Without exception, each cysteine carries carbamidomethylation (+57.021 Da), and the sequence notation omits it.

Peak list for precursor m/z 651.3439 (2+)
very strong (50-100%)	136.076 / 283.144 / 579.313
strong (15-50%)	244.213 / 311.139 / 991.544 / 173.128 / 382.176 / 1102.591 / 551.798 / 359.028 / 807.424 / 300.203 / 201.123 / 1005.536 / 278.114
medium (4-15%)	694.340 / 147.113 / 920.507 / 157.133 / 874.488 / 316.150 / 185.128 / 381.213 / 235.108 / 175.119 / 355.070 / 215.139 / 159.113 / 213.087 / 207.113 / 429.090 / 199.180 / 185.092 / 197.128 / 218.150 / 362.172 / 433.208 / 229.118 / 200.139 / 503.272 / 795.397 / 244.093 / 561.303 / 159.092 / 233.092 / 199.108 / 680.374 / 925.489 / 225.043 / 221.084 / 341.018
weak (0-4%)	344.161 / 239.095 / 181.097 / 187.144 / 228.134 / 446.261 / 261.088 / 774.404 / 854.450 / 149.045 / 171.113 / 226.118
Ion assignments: {"immonium Y": 136.076, "a2": 283.144, "y5": 579.313, "b2": 311.139, "y9": 991.544, "b3": 382.176, "y7": 807.424, "y2-NH3": 201.123, "y6": 694.340, "y1": 147.113, "y8": 920.507, "internal AL-CO": 157.133, "internal AL": 185.128, "y3": 381.213, "internal YA": 235.108, "internal DP": 213.087, "internal YA-CO": 207.113, "internal DP-CO": 185.092, "y2": 218.150, "internal PTY": 362.172, "internal PTYA": 433.208, "internal LD": 229.118, "y2-H2O": 200.139, "y5-H2O": 561.303, "internal PT": 199.108, "internal PTY-H2O": 344.161, "internal PT-H2O": 181.097, "internal PT-CO": 171.113}
ID: FYALLDPTYAK 99%
Monoisotopic mass: 1300.6703 Da | Mass error: +2.2 ppm | Explained intensity: 61% | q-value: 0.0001 | Source protein: dolichyl-diphosphooligosaccharide--protein glycotransferase (EHI_118880, C4LYN6) | Protein positions: 325-335 | Taxon: Entamoeba histolytica | Measured neutral mass: 1300.673 Da | Stretches of unproven order: F1-Y2, P7-T8

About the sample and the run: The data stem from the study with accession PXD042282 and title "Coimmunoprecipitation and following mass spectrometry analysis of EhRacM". Sample: Entamoeba histolytica HM-1:IMSS. Protein cleavage by trypsin. Source instrument: Orbitrap Fusion Lumos.